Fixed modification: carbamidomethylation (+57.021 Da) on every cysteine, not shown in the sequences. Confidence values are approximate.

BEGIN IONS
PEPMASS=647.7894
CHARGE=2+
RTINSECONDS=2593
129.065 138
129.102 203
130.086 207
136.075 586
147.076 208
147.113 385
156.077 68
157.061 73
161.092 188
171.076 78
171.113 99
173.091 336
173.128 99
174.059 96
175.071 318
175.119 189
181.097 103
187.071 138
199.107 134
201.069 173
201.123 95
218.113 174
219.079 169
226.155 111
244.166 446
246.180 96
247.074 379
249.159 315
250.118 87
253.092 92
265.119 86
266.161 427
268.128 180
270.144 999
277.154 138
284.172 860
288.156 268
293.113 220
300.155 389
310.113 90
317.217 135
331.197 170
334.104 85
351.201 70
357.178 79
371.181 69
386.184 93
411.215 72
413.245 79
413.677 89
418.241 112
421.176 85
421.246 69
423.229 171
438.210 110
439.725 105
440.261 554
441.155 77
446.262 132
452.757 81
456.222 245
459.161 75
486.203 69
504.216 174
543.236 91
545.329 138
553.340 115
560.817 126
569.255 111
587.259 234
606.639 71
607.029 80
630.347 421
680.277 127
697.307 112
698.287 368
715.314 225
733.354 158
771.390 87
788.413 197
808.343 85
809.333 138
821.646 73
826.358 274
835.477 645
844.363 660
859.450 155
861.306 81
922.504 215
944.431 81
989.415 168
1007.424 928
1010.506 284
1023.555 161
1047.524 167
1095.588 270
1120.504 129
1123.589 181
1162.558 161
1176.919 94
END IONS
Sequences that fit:
- SSLYEQMGDHK (confident)
PTMs: none; Elemental formula: C54H83N15O20S; Theoretical neutral mass: 1293.5660 Da; Matched intensity: 43%; Protein: General transcription factor 3C polypeptide 3 (GTF3C3, Q9Y5Q9); Location: 258-268; Measured neutral mass: 1293.564 Da; Stretches of unproven order: G8-D9
Assigned peaks: 147.11 y1, 284.17 y2, 456.22 y4, 587.26 y5, 715.31 y6, 844.36 y7, 1007.42 y8, 504.22 y8^2, 1120.50 y9, 175.07 b2, 288.16 b3, 129.10 y1-18, 130.09 y1-17, 266.16 y2-18, 438.21 y4-18, 569.26 y5-18, 697.31 y6-18, 698.29 y6-17, 826.36 y7-18, 413.68 y7-18^2, 989.42 y8-18, 157.06 b2-18, 270.14 b3-18, 147.08 a2, 310.11 int GDH, 441.16 int MGDH, 136.08 immonium Y

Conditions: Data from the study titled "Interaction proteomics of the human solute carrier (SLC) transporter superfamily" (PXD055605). This one is from Homo sapiens. Recorded for this sample: strain: HEK 293 Jump In T-REx; material: cells; genotype: overexpression of strep-HA-tagged SLC15A3; treatment: doxycycline induction; dose: 1 µg/mL doxycycline; time: 24 h induction; medium: high-glucose DMEM with 10% FBS; extract: StrepTactin affinity purification. The digesting enzyme was trypsin. MS instrument: Q Exactive | fragmentation: HCD.